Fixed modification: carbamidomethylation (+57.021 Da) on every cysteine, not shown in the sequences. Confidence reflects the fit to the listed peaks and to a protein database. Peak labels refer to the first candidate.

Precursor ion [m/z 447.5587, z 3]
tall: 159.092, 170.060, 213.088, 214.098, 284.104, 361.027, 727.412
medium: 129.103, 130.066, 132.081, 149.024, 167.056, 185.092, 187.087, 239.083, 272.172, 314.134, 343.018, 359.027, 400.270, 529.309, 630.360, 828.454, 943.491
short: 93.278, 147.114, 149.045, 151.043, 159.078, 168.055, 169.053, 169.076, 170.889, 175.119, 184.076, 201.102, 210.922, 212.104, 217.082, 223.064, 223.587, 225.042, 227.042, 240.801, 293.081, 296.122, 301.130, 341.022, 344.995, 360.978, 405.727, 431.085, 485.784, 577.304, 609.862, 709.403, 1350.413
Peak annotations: 175.12 is y1, 272.17 is y2, 400.27 is y3, 529.31 is y4, 630.36 is y5, 727.41 is y6, 828.45 is y7, 943.49 is y8, 301.13 is b2, 709.40 is y6-H2O, 405.73 is y7-H2O 2+, 284.10 is b2-NH3, 314.13 is int. PDT, 159.09 is immonium W
Possible peptides:
  WNPDTPTEKPR (0.99)
Modified residues: none; Elemental formula: C59H89N17O19; Calculated monoisotopic mass: 1339.6521 Da; Share of listed intensity explained: 38%; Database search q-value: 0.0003; Organism: Sordaria macrospora

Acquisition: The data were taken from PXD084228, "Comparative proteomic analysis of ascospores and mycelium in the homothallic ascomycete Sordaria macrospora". The sample analysed here came from Sordaria macrospora. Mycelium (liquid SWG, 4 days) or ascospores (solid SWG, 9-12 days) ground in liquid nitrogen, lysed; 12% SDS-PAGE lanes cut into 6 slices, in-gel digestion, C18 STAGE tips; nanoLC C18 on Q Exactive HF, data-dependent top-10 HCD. The sample: genotype: wild type; medium: SWG medium. Enzymatic digestion was performed using trypsin. The instrument was Q Exactive HF, and the fragmentation method was HCD.